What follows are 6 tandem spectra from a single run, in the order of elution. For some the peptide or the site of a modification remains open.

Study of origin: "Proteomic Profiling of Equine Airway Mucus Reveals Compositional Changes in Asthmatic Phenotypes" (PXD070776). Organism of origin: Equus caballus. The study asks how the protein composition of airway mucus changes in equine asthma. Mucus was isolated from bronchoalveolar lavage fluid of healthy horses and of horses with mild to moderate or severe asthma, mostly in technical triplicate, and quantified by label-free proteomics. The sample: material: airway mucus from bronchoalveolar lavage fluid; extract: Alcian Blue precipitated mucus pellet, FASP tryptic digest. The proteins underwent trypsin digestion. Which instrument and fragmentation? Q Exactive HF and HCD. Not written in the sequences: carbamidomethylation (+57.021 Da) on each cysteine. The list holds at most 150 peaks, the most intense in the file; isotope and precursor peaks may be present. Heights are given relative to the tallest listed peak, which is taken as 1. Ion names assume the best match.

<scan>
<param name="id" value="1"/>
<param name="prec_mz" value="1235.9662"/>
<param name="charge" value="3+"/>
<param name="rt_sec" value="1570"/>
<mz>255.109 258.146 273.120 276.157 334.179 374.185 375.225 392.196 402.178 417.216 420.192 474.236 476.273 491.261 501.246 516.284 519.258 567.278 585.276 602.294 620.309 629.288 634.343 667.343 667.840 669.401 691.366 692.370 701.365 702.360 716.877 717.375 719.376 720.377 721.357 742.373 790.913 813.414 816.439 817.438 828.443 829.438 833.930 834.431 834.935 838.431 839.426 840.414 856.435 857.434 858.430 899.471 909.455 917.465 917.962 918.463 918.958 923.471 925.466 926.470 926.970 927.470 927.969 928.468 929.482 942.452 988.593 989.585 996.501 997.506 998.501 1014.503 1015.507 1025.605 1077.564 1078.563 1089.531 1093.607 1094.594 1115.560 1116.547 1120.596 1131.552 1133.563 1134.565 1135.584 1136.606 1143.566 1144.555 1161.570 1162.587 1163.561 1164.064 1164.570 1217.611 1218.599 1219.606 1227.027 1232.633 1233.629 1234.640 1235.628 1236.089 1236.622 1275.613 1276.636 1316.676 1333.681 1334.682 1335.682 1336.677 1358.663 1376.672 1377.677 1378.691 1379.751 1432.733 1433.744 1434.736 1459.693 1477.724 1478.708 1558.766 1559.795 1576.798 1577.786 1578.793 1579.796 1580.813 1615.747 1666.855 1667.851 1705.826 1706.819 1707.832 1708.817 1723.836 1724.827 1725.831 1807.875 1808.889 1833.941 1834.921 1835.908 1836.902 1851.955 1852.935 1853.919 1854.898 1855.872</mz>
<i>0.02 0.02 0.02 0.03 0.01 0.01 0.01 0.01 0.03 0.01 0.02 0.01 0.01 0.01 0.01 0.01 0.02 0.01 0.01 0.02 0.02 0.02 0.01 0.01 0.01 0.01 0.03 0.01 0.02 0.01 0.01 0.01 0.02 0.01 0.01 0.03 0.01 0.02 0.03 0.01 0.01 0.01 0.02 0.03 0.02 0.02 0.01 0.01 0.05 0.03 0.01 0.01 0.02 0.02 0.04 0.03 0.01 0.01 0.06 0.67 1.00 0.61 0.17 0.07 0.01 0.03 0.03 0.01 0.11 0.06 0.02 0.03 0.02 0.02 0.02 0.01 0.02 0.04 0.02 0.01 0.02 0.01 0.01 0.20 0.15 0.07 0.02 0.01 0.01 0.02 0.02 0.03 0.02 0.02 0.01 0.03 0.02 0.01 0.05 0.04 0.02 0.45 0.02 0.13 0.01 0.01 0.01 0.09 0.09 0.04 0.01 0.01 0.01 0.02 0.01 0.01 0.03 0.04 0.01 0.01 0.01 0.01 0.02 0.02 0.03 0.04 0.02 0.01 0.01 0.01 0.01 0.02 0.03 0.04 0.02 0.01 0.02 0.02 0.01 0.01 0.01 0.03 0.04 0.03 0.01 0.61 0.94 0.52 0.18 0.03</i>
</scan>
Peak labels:
255.109	b(3)-H2O
258.146	internal-AVS
273.120	b(3)
917.465	y(15)-H2O²⁺
917.962	y(15)-NH3²⁺
918.463	y(15)-NH3²⁺ iso1
918.958	y(15)-NH3²⁺ iso2
926.470	y(15)²⁺
926.970	y(15)²⁺ iso1
927.470	y(15)²⁺ iso2
927.969	y(15)²⁺ iso3
1135.584	b(12)-NH3
1235.628	p³⁺
1459.693	y(12)-H2O
1477.724	y(12)
1558.766	y(13)-H2O
1576.798	y(13)
1705.826	y(14)-H2O
1706.819	y(14)-H2O iso1
1707.832	y(14)-H2O iso2
1723.836	y(14)
1724.827	y(14) iso1
1725.831	y(14) iso2
1833.941	y(15)-H2O
1834.921	y(15)-NH3
1851.955	y(15)
1852.935	p²⁺
Peptide: SQGPLEVAEAAVSQSSGLAAKFVIHCHIPQWGSDK as its M+1 isotope (0.35)

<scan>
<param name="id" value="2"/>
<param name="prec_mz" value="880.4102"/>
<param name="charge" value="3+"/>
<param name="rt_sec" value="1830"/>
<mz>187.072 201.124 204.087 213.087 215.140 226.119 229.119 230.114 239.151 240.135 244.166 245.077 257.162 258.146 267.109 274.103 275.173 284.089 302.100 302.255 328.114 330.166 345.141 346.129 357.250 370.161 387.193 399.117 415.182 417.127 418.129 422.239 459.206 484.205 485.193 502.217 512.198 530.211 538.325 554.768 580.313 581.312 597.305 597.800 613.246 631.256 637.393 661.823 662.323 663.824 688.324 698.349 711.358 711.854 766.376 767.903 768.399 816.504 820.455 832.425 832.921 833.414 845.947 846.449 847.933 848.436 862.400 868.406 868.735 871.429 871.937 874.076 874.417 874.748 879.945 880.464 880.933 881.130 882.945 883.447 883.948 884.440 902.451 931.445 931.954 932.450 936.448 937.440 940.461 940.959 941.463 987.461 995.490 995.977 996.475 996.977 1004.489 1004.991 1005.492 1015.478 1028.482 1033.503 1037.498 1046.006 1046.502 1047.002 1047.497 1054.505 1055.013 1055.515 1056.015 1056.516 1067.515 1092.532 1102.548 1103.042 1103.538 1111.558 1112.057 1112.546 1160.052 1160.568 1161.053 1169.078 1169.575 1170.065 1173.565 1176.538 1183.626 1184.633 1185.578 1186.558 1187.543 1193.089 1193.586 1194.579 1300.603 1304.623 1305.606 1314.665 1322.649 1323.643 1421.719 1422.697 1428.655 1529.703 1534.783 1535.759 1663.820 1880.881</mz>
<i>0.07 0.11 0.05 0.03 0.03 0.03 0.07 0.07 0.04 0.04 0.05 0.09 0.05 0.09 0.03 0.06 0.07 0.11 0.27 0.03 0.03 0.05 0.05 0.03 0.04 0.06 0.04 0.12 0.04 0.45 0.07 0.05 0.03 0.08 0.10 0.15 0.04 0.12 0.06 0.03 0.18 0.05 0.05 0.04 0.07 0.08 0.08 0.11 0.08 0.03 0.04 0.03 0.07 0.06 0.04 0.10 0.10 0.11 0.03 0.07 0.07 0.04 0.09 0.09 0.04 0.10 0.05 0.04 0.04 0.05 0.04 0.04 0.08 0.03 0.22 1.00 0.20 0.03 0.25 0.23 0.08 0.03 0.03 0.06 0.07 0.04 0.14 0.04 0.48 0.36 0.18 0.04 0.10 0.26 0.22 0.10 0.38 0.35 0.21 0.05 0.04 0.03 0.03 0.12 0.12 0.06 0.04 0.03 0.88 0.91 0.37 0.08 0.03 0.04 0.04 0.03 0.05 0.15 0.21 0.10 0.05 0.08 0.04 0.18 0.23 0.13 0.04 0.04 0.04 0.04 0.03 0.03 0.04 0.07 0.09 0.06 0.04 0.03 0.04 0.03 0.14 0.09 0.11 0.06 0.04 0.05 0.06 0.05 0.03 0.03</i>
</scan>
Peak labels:
187.072	internal-GE
201.124	internal-DL-CO
215.140	internal-LT
229.119	internal-DL
230.114	internal-TQ
245.077	internal-ED
257.162	y(2)-H2O
258.146	y(2)-NH3
274.103	a(3)
275.173	y(2)
284.089	b(3)-H2O
302.100	b(3)
328.114	internal-DTE-H2O
330.166	internal-DLT
345.141	internal-TQD
346.129	internal-DTE
399.117	b(4)-H2O
415.182	internal-GEDL
417.127	b(4)
418.129	b(4) iso1
422.239	y(3)
502.217	a(5)
512.198	b(5)-H2O
530.211	b(5)
580.313	y(5)
581.312	y(5) iso1
597.305	y(11)²⁺
613.246	b(6)-H2O
631.256	b(6)
661.823	y(12)²⁺
662.323	y(12)²⁺ iso1
711.358	y(13)²⁺
711.854	y(13)²⁺ iso1
767.903	y(14)²⁺
768.399	y(14)²⁺ iso1
832.425	y(15)²⁺
832.921	y(15)²⁺ iso1
874.076	p-H2O³⁺
874.417	p-NH3³⁺
874.748	p-NH3³⁺ iso1
882.945	y(16)²⁺
883.447	y(16)²⁺ iso1
883.948	y(16)²⁺ iso2
931.445	y(17)-H2O²⁺
931.954	y(17)-H2O²⁺ iso1
932.450	y(17)-H2O²⁺ iso2
936.448	y(9)
940.461	y(17)²⁺
940.959	y(17)²⁺ iso1
941.463	y(17)²⁺ iso2
995.490	y(18)-H2O²⁺
995.977	y(18)-NH3²⁺
996.475	y(18)-NH3²⁺ iso1
996.977	y(18)-NH3²⁺ iso2
1004.489	y(18)²⁺
1004.991	y(18)²⁺ iso1
1005.492	y(18)²⁺ iso2
1046.006	y(19)-H2O²⁺
1046.502	y(19)-H2O²⁺ iso1
1047.002	y(19)-H2O²⁺ iso2
1047.497	y(19)-H2O²⁺ iso3
1055.013	y(19)²⁺
1055.515	y(19)²⁺ iso1
1056.015	y(19)²⁺ iso2
1056.516	y(19)²⁺ iso3
1092.532	y(10)
1102.548	y(20)-H2O²⁺
1103.042	y(20)-H2O²⁺ iso1
1103.538	y(20)-H2O²⁺ iso2
1111.558	y(20)²⁺
1112.057	y(20)²⁺ iso1
1160.052	y(21)-H2O²⁺
1160.568	y(21)-NH3²⁺
1169.078	y(21)²⁺
1169.575	y(21)²⁺ iso1
1304.623	y(12)-H2O
1305.606	y(12)-NH3
1322.649	y(12)
1323.643	y(12) iso1
1421.719	y(13)
1534.783	y(14)
1663.820	y(15)
Peptide: DGEDLTQDTELVETRPSGDGTFQK as its M+1 isotope (0.99)
Elemental formula: C109H172N30O46 | Explained intensity: 71% | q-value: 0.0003

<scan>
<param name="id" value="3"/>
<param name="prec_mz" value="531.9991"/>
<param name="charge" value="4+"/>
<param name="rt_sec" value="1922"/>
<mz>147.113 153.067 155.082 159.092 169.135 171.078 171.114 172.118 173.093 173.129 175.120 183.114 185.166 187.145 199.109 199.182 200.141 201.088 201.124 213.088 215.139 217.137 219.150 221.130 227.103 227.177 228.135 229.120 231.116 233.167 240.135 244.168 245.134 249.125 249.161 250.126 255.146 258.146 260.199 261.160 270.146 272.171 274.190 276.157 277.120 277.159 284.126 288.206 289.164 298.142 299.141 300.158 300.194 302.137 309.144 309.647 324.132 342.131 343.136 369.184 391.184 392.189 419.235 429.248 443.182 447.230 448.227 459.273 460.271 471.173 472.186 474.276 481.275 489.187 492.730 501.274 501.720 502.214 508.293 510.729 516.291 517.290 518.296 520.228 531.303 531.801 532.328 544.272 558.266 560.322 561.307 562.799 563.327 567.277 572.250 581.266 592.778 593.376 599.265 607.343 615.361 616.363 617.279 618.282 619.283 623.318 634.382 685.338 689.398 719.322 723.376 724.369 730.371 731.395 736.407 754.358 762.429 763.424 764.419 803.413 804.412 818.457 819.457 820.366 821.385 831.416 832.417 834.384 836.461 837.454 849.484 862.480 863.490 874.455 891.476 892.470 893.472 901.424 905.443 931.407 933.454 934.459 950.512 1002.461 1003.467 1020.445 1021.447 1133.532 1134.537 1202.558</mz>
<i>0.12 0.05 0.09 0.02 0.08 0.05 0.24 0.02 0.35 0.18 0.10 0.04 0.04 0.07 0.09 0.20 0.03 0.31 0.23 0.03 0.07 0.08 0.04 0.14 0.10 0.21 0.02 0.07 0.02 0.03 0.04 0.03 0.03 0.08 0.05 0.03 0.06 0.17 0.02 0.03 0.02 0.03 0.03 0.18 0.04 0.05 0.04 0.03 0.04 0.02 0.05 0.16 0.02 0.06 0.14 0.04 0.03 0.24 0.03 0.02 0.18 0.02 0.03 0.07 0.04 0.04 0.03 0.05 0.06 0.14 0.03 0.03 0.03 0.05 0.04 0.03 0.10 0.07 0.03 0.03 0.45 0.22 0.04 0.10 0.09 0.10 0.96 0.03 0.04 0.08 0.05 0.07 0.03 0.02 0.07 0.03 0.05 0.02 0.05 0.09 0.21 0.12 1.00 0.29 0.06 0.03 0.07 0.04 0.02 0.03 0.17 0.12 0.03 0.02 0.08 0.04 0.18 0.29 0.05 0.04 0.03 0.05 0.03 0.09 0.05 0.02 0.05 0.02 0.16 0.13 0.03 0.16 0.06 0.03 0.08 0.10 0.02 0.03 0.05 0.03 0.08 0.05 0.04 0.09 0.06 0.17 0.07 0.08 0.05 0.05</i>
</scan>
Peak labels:
147.113	y(1)
173.093	a(2)
201.088	b(2)
258.146	y(2)-H2O
276.157	y(2)
277.159	y(2) iso1
284.126	b(3)-H2O
300.158	internal-ADI
302.137	b(3)
309.144	y(5)²⁺
309.647	y(5)²⁺ iso1
324.132	internal-HAD
342.131	internal-PED
343.136	internal-PED iso1
391.184	y(3)
392.189	y(3) iso1
471.173	internal-PEDE
501.720	b(9)-H2O²⁺
502.214	y(4)-H2O
510.729	b(9)²⁺
520.228	y(4)
558.266	b(10)-H2O²⁺
567.277	b(10)²⁺
599.265	y(5)-H2O
617.279	y(5)
618.282	y(5) iso1
619.283	y(5) iso2
730.371	y(6)
754.358	b(13)²⁺
831.416	y(7)
832.417	y(7) iso1
834.384	b(7)
1020.445	b(9)
1021.447	b(9) iso1
1133.532	b(10)
1134.537	b(10) iso1
Peptide: AETFTFHADICTLPEDEK as its M+1 isotope (0.99)
Elemental formula: C93H138N22O33S | Explained intensity: 34% | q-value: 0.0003 | Protein: Albumin (ALB, P35747) | Protein positions: 527-544

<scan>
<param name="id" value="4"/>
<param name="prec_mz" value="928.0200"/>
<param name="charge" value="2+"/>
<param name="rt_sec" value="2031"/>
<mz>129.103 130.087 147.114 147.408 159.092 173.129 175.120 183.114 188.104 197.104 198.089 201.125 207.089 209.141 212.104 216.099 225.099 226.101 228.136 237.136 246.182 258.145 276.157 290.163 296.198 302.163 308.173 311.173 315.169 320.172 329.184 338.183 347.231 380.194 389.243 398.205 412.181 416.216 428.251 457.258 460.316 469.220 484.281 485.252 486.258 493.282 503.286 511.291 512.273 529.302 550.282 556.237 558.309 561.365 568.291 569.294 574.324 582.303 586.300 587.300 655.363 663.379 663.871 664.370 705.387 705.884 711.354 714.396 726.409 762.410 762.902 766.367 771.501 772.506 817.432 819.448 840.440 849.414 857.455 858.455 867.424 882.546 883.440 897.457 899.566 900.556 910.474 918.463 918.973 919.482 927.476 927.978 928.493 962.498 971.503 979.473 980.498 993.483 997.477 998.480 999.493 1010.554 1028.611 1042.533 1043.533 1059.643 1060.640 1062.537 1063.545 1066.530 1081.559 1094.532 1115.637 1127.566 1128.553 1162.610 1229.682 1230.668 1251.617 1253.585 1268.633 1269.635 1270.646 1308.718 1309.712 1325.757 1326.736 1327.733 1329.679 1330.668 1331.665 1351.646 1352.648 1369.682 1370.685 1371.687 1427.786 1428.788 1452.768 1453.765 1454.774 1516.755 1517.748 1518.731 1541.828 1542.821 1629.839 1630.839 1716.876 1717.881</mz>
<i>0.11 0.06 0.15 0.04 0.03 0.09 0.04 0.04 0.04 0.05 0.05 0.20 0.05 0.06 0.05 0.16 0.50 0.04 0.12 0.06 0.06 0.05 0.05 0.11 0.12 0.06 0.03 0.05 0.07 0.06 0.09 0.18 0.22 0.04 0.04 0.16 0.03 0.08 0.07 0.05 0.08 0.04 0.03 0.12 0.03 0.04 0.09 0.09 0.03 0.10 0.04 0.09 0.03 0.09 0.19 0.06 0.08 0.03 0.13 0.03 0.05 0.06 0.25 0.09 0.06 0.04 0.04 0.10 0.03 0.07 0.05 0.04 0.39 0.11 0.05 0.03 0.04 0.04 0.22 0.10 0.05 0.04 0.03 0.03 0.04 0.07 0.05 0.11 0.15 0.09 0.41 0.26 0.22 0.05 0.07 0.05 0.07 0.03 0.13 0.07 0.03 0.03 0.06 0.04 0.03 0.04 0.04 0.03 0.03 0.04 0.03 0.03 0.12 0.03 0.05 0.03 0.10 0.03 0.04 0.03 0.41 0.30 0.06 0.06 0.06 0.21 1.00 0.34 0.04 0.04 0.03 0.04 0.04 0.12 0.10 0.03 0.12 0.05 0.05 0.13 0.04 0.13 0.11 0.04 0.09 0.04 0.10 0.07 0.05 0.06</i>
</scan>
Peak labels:
129.103	y(1)-H2O
130.087	y(1)-NH3
147.114	y(1)
173.129	a(2)
183.114	b(2)-H2O
201.125	b(2)
246.182	y(2)
296.198	b(3)-H2O
311.173	internal-INT-H2O
315.169	internal-SIN
329.184	internal-INT
347.231	y(3)
416.216	internal-SINT
428.251	b(4)
460.316	y(4)
511.291	b(5)-H2O
512.273	b(5)-NH3
529.302	b(5)
556.237	internal-PNSQ[+0.9840]Q
561.365	y(5)
655.363	y(12)-NH3²⁺
663.871	y(12)²⁺
664.370	y(12)²⁺ iso1
705.387	y(13)-H2O²⁺
705.884	y(13)-H2O²⁺ iso1
714.396	y(13)²⁺
762.410	y(14)-H2O²⁺
762.902	y(14)-NH3²⁺
771.501	y(7)
772.506	y(7) iso1
819.448	y(15)-NH3²⁺
899.566	y(8)
1028.611	y(9)
1066.530	b(10)-H2O
1115.637	y(10)
1229.682	y(11)
1308.718	y(12)-H2O
1309.712	y(12)-H2O iso1
1326.736	y(12)
1327.733	y(12) iso1
1427.786	y(13)
1428.788	y(13) iso1
1541.828	y(14)
1542.821	y(14) iso1
Peptide: LSINTPNSQ[+0.9840]QPLTITVK (0.70) or LSINTPNSQQ[+0.9840]PLTITVK (0.25)
The site of the modification is ambiguous.
Protein: Complement C3 (C3, A0A9L0RG95) | Protein positions: 481-497

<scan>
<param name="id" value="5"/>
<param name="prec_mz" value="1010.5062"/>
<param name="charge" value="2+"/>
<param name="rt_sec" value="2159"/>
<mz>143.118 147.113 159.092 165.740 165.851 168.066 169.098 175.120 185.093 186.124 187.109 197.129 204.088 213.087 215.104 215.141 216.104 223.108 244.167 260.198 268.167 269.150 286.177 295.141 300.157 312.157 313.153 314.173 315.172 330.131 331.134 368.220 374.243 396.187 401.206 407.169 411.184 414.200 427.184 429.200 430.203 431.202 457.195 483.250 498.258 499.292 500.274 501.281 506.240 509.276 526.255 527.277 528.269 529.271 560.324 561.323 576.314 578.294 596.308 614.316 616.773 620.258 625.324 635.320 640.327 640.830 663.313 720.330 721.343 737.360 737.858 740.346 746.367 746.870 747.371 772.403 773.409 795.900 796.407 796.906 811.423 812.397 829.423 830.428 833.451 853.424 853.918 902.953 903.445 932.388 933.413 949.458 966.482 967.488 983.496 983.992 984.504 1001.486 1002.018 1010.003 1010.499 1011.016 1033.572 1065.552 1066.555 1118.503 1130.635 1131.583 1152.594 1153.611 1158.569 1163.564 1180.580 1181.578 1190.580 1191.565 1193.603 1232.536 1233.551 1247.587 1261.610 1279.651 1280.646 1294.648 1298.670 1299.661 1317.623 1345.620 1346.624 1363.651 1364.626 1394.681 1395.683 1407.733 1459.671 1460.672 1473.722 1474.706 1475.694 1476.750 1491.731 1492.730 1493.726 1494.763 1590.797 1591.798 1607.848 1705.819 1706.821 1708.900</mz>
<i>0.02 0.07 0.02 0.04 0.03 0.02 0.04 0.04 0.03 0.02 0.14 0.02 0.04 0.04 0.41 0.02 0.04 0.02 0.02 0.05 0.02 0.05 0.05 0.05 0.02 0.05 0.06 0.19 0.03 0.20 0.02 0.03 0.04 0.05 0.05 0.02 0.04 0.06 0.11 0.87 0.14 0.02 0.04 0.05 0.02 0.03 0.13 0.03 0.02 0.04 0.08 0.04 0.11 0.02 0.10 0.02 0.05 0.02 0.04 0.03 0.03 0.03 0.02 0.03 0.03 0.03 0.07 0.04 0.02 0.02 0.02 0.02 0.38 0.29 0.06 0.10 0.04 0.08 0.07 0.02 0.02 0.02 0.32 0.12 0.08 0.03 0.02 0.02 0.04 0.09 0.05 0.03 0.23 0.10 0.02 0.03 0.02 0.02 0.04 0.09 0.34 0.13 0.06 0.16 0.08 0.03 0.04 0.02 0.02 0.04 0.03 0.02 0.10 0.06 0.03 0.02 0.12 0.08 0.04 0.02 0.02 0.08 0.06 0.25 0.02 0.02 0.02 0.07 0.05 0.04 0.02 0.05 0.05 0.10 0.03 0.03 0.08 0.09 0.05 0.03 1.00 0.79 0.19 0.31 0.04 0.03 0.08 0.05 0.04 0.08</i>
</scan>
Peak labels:
147.113	y(1)
159.092	W immonium
185.093	internal-PD-CO
187.109	a(2)
197.129	internal-VP
213.087	internal-PD
215.104	b(2)
260.198	y(2)
286.177	a(3)
312.157	internal-DVP
314.173	b(3)
330.131	internal-DVD
331.134	internal-DVD iso1
374.243	y(3)
401.206	a(4)
407.169	internal-HGPD
411.184	b(4)-H2O
427.184	internal-DVPD
429.200	b(4)
430.203	b(4) iso1
500.274	a(5)
501.281	a(5) iso1
526.255	internal-PDVDV
528.269	b(5)
529.271	b(5) iso1
560.324	y(4)
561.323	y(4) iso1
625.324	b(6)
640.327	y(11)²⁺
640.830	y(11)²⁺ iso1
663.313	internal-PDVDVH
721.343	b(14)-H2O²⁺
737.360	y(13)-H2O²⁺
737.858	y(13)-NH3²⁺
740.346	b(7)
746.367	y(13)²⁺
746.870	y(13)²⁺ iso1
747.371	y(13)²⁺ iso2
772.403	y(6)
773.409	y(6) iso1
795.900	y(14)²⁺
796.407	y(14)²⁺ iso1
796.906	y(14)²⁺ iso2
812.397	y(7)-NH3
829.423	y(7)
830.428	y(7) iso1
853.424	y(15)²⁺
902.953	y(16)²⁺
949.458	y(8)-NH3
966.482	y(8)
967.488	y(8) iso1
1001.486	p-NH3²⁺
1010.003	p²⁺
1010.499	p²⁺ iso1
1065.552	y(9)
1066.555	y(9) iso1
1163.564	y(10)-NH3
1180.580	y(10)
1181.578	y(10) iso1
1190.580	b(11)
1247.587	b(12)
1279.651	y(11)
1280.646	y(11) iso1
1394.681	y(12)
1395.683	y(12) iso1
1459.671	b(14)
1460.672	b(14) iso1
1473.722	y(13)-H2O
1474.706	y(13)-NH3
1491.731	y(13)
1492.730	y(13) iso1
1493.726	y(13) iso2
1590.797	y(14)
1591.798	y(14) iso1
1705.819	y(15)
1706.821	y(15) iso1
Peptide: VDVDVPDVDVHGPDWNLK as its M+1 isotope (0.99)
Elemental formula: C90H135N23O30 | Explained intensity: 72% | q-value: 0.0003 | Protein: AHNAK nucleoprotein (AHNAK, A0A3Q2HJF2)

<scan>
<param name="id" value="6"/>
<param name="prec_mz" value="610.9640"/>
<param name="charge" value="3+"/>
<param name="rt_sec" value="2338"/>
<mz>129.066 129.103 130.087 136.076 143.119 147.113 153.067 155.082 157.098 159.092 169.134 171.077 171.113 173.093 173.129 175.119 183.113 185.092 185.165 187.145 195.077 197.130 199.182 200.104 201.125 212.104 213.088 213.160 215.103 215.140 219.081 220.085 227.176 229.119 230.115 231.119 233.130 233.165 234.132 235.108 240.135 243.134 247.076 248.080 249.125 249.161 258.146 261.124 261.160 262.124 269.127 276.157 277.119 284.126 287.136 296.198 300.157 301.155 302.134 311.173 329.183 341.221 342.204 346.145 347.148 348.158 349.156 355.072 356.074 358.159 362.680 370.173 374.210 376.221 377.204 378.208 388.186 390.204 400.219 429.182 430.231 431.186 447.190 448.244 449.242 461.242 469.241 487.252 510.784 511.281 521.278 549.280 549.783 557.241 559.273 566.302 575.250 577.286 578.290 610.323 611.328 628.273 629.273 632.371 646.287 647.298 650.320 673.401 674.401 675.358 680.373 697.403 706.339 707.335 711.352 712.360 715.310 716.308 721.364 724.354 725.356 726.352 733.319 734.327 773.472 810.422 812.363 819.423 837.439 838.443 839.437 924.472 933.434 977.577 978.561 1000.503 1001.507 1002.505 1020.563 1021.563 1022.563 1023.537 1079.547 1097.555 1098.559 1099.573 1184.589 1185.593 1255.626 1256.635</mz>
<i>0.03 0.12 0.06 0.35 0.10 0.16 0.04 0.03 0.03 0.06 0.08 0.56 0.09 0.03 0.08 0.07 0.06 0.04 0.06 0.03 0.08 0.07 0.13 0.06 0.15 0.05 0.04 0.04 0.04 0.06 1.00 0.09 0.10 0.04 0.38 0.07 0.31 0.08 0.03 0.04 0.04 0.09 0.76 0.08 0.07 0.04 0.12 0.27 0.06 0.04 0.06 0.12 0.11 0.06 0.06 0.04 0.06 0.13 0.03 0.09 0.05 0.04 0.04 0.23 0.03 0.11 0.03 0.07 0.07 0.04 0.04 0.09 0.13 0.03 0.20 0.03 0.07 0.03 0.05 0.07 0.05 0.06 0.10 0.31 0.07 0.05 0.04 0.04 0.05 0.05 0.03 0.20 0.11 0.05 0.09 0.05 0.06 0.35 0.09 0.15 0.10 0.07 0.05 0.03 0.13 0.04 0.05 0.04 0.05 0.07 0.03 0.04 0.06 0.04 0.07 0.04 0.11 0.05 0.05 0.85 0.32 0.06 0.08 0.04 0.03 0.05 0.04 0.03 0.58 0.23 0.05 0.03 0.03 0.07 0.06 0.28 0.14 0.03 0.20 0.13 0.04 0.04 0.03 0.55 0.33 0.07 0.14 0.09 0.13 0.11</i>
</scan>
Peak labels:
129.103	y(1)-H2O
130.087	y(1)-NH3
136.076	Y immonium
147.113	y(1)
155.082	internal-AT-H2O
157.098	internal-SP-CO
173.093	internal-AT
173.129	internal-VT-CO
183.113	internal-VT-H2O
185.092	internal-SP
200.104	internal-QA
201.125	internal-VT
212.104	internal-TQ-H2O
219.081	a(2)
220.085	a(2) iso1
230.115	internal-TQ
231.119	internal-MV
233.130	internal-PY-CO
233.165	internal-LF-CO
234.132	internal-PY-CO iso1
247.076	b(2)
248.080	b(2) iso1
249.125	internal-FE-CO
258.146	y(2)-H2O
261.124	internal-PY
261.160	internal-LF
269.127	internal-QAS-H2O
276.157	y(2)
277.119	internal-FE
284.126	internal-EAT-H2O
287.136	internal-QAS
301.155	internal-TQA
302.134	internal-EAT
311.173	internal-VTQ-H2O
329.183	internal-VTQ
346.145	b(3)
347.148	b(3) iso1
348.158	internal-SPY
362.680	y(6)²⁺
374.210	internal-PYL
377.204	y(3)
378.208	y(3) iso1
388.186	internal-TQAS
390.204	internal-LFE
400.219	internal-VTQA
429.182	b(4)-H2O
430.231	y(4)-H2O
447.190	b(4)
448.244	y(4)
461.242	internal-SPYL
521.278	internal-PYLF
549.280	y(9)²⁺
549.783	y(9)²⁺ iso1
557.241	b(5)-H2O
559.273	y(5)-H2O
575.250	b(5)
577.286	y(5)
578.290	y(5) iso1
628.273	b(6)-H2O
629.273	b(6)-H2O iso1
646.287	b(6)
650.320	internal-PYLFE
706.339	y(6)-H2O
715.310	b(7)-H2O
716.308	b(7)-H2O iso1
721.364	internal-PYLFEA
724.354	y(6)
725.356	y(6) iso1
733.319	b(7)
734.327	b(7) iso1
812.363	b(8)-H2O
819.423	y(7)-H2O
837.439	y(7)
838.443	y(7) iso1
1000.503	y(8)
1001.507	y(8) iso1
1002.505	y(8) iso2
1079.547	y(9)-H2O
1097.555	y(9)
1098.559	y(9) iso1
1184.589	y(10)
1185.593	y(10) iso1
1255.626	y(11)
1256.635	y(11) iso1
Peptide: DMVTQASPYLFEATEK as its M+1 isotope (0.99)
Elemental formula: C81H124N18O28S | Explained intensity: 74% | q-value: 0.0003